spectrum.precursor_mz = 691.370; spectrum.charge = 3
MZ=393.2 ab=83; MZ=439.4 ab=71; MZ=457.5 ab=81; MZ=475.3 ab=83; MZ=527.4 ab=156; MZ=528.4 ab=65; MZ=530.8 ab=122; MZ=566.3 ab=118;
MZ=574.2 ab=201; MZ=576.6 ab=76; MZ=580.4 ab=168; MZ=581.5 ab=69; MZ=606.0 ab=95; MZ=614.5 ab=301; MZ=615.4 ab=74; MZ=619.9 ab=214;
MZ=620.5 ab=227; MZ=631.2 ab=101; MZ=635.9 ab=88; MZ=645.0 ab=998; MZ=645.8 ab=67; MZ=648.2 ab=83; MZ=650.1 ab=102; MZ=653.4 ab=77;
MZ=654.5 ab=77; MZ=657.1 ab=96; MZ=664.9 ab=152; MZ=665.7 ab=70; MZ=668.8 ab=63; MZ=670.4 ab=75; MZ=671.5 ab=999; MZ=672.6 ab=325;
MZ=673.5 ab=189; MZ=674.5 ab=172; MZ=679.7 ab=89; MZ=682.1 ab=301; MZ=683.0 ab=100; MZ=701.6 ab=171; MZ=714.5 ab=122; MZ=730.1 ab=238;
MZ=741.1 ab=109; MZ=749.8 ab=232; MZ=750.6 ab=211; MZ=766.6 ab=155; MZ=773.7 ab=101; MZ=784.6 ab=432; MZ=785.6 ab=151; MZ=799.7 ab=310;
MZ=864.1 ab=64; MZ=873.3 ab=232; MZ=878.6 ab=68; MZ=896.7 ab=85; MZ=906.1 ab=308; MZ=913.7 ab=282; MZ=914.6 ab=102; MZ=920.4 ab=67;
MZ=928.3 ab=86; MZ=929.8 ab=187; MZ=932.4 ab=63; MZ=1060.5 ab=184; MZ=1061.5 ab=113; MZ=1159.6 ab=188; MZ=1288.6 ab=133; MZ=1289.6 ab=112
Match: DVLM(+15.99)VADGDKVEIGSPLVAK 99%
PTMs: oxidation on M4; Molecular formula: C90H154N22O31S; Bonds covered: 15 of 19; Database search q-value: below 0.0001; Observed mass: 2071.088 Da; Order not fixed by the main ion series: D1-V2, G8-D9, P16-L17, A19-K20
Annotation:
y9^2: 457.5
b4: 475.3
y5: 527.4
y5+i: 528.4
b10^2: 530.8
b11^2: 580.4
y6: 614.5
y6+i: 615.4
b12-H2O^2: 635.9
b12^2: 645.0
y13^2: 657.1
y7: 671.5
y7+i: 672.6
b13^2: 701.6
y14^2: 714.5
b14^2: 730.1
y15-H2O^2: 741.1
y15^2: 749.8
y8-H2O: 766.6
b15^2: 773.7
y8: 784.6
y8+i: 785.6
y16^2: 799.7
y17-H2O^2: 864.1
y17^2: 873.3
b17^2: 878.6
y9: 913.7
y9+i: 914.6
b18^2: 928.3
y18^2: 929.8
b9: 932.4
b10: 1060.5
b10+i: 1061.5
b11: 1159.6
b12: 1288.6
b12+i: 1289.6

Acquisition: Species listed for the study: Bathymodiolus thermophilus and Bathymodiolus azoricus. Experimental condition: material: gill tissue. Proteins were subjected to digestion with trypsin. Fragment m/z values are accurate only to about 0.5.